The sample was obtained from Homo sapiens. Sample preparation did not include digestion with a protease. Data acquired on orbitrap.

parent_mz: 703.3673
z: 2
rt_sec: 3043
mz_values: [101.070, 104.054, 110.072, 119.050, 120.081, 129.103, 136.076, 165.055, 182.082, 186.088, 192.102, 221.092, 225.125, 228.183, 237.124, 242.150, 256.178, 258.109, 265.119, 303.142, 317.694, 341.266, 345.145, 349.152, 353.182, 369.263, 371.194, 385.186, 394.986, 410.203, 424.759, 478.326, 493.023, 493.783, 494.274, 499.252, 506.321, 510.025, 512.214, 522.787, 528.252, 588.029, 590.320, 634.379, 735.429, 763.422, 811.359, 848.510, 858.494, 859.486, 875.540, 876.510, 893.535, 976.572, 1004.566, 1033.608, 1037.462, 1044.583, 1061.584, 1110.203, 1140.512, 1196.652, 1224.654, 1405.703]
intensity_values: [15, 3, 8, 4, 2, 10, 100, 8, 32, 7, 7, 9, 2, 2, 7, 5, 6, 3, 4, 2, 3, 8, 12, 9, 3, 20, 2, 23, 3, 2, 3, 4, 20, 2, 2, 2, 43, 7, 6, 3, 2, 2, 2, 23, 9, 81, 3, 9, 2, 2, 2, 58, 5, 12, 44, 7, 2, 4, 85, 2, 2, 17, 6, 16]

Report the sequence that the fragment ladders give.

The precursor ion at m/z 703.3673 carries charge 2+, so its neutral mass is 1404.720 Da.

y series, read from the C-terminus, starting from water plus a proton (19.018):
y1 182.082: +163.064 = Y
y2 345.145: +163.063 = Y
y? 1037.462: +692.317 = residues left unassigned
What is left from the last y ion to MH+: 368.27 = residues left unassigned

b-ion series, N-terminus onward, starting at 1.007 (a proton):
b2 256.178: +255.171 = a gap (could be R + V, in either order)
b3 369.263: +113.085 = L/I
b4 506.321: +137.058 = H
b5 634.379: +128.058 = Q
b6 763.422: +129.043 = E
b7 876.510: +113.088 = L/I
b8 1004.566: +128.056 = Q
b9 1061.584: +57.018 = G
b10 1224.654: +163.070 = Y
MH+ - H2O - last b ion: 163.06 = Y

These steps get as far as [255.171 Da]LHQELQGYY, leaving the gaps open. L is written for L/I.

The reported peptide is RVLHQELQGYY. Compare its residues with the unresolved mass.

255.171: RV, 255.170 by calculation
Calculated mass 1404.715 Da; observed 1404.720 Da.

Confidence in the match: 99%
Peak annotations: 182.082 (y1), 345.145 (y2), 1037.462 (y8), 256.178 (b2), 369.263 (b3), 506.321 (b4), 634.379 (b5), 317.694 (b5++), 763.422 (b6), 876.510 (b7), 1004.566 (b8), 1061.584 (b9), 1224.654 (b10), 512.214 (y4-H2O), 858.494 (b7-H2O), 859.486 (b7-NH3), 493.783 (b8-H2O++), 494.274 (b8-NH3++), 522.787 (b9-NH3++), 228.183 (a2), 341.266 (a3), 478.326 (a4), 735.429 (a6), 848.510 (a7), 976.572 (a8), 1196.652 (a10), 186.088 (internal QG), 221.092 (internal GY), 242.150 (internal LQ), 258.109 (internal QE), 349.152 (internal QGY), 353.182 (internal QEL-H2O), 371.194 (internal QEL), 499.252 (internal QELQ), 101.070 (Q immonium), 110.072 (H immonium), 136.076 (Y immonium)